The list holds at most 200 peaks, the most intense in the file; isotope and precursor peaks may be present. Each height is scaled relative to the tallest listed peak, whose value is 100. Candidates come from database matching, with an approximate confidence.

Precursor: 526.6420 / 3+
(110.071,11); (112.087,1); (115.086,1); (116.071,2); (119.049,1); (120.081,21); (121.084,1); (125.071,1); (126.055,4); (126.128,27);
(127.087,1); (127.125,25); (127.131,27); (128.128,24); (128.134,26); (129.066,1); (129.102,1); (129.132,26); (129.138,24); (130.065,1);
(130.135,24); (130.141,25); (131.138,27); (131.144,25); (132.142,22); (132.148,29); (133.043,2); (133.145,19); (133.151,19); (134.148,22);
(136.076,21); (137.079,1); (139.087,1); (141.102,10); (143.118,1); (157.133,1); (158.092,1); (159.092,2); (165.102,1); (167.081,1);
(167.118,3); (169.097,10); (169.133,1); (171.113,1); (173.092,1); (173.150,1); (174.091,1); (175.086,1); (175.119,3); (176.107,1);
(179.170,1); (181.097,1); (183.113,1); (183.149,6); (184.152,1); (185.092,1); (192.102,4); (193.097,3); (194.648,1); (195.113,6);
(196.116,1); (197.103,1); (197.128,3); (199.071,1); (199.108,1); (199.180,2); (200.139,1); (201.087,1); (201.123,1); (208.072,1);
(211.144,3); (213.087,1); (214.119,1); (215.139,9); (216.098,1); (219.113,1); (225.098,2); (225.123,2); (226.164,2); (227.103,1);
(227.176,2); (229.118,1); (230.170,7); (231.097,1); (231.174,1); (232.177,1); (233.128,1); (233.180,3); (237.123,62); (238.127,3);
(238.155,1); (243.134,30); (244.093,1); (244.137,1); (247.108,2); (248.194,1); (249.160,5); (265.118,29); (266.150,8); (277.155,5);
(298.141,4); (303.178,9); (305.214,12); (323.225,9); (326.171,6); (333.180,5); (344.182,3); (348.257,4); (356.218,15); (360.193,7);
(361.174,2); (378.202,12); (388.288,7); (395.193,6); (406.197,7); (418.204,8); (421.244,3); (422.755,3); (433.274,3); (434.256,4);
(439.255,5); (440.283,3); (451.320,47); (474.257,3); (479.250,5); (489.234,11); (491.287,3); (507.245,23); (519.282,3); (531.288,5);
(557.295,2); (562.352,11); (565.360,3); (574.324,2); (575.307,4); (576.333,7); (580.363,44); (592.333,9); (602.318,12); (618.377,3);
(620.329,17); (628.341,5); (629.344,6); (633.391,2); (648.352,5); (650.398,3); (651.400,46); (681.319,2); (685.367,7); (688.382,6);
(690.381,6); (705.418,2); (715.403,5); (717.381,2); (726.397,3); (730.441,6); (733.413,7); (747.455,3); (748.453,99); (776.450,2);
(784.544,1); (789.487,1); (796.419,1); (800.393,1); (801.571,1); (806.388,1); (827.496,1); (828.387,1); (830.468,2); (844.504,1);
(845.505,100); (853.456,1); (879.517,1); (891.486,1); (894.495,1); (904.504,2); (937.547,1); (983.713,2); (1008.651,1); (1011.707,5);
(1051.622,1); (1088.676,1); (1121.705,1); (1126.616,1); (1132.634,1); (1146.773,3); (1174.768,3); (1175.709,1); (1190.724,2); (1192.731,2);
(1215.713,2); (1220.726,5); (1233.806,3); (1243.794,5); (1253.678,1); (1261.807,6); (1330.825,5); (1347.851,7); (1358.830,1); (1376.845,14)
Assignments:
451.320  y1 +K(tmtpro)
226.164  y1^2+
580.363  y2 +E
651.400  y3 +A
748.453  y4 +P
845.505  y5 +P
265.118  b2 +TY
378.202  b3 +I
507.245  b4 +E
620.329  b5 +L
733.413  b6 +L
830.468  b7 +P
562.352  y2-18
633.391  y3-18
730.441  y4-18
827.496  y5-18
247.108  b2-18
360.193  b3-18
489.234  b4-18
602.318  b5-18
715.403  b6-18
237.123  a2
479.250  a4
592.333  a5
705.418  a6
141.102  int(PA-28)
167.118  int(PP-28)
169.097  int(PA)
173.092  int(AE-28)
183.149  int(LP-28)
195.113  int(PP)
199.180  int(LL-28)
201.087  int(AE)
211.144  int(LP)
215.139  int(IE-28)
225.123  int(IE-18)
227.176  int(LL)
243.134  int(IE)
249.160  int(YI-28)
266.150  int(PPA)
277.155  int(YI)
298.141  int(PAE)
356.218  int(IEL)
395.193  int(PPAE)
406.197  int(YIE)
519.282  int(YIEL)
136.076  immonium Y
305.214  whole tag
126.128  reporter ion
127.125  reporter ion
127.131  reporter ion
128.128  reporter ion
128.134  reporter ion
129.132  reporter ion
129.138  reporter ion
130.135  reporter ion
130.141  reporter ion
131.138  reporter ion
131.144  reporter ion
132.142  reporter ion
132.148  reporter ion
133.145  reporter ion
133.151  reporter ion
134.148  reporter ion
137.079  immonium Y M+1
184.152  int(LP-28) M+1
196.116  int(PP) M+1
238.127  a2 M+1
244.137  int(IE) M+1
Best match: TYIELLPPAEK(tmtpro) (very high, 99%)
Mods: a TMTpro tag on K11 | Chemical formula: C68[13C]7H121N13[15N]2O21 | Monoisotopic mass: 1576.9037 Da | Explained intensity: 77% | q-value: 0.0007 | Residues the ladder does not order: T1-Y2

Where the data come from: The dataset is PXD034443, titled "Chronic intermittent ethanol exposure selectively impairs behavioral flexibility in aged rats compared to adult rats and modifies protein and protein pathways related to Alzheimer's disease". The sample analysed here came from Rattus norvegicus. Recorded for this sample: material: hippocampus; time: young adult (8 weeks old at start); tmt mix: ethanol gavage and water gavage rats; fraction: 21. Digestion protease: trypsin. MS/MS acquired on Q Exactive HF.